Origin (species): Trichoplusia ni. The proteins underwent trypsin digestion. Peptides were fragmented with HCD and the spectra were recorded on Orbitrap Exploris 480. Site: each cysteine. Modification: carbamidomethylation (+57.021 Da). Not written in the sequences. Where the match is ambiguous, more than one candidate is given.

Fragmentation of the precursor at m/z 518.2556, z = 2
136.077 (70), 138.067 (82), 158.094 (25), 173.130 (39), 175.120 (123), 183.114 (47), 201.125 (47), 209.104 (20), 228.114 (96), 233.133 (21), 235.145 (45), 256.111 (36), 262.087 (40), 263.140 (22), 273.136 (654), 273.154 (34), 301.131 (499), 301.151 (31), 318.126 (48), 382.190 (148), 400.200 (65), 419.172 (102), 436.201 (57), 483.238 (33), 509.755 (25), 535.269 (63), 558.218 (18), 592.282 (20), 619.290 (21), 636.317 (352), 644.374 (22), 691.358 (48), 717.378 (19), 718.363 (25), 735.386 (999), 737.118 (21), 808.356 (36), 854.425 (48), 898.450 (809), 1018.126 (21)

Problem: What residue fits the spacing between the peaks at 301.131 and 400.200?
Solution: For a gap of 99.069, the match is valine (V), with residue mass 99.068.

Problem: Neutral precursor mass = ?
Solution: 1034.497 Da, the result of (m/z minus 1.00728) times 2.

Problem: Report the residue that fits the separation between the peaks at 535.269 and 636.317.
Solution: Spacing 101.048 -> threonine (T), residue mass 101.048.

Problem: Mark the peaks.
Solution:
  175.120 y1
  436.201 y3
  535.269 y4
  636.317 y5
  735.386 y6
  898.450 y7
  301.131 b2
  400.200 b3
  158.094 y1-17
  318.126 y2-17
  419.172 y3-17
  619.290 y5-17
  717.378 y6-18
  718.363 y6-17
  382.190 b3-18
  483.238 b4-18
  273.136 a2
  173.130 int(VT-28)
  183.114 int(VT-18)
  201.125 int(VT)
  235.145 int(YV-28)
  262.087 int(TC)
  263.140 int(YV)
  136.077 imm Y

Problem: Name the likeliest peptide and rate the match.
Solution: HYVTVTCR - confident

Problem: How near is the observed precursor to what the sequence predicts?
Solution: The theoretical m/z is 518.2557, which gives an error of -0.1 ppm.

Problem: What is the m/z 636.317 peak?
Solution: m/z 636.317 is y5: the last 5 residues (TVTCR), charge 1+.

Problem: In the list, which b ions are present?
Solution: b2 and b3.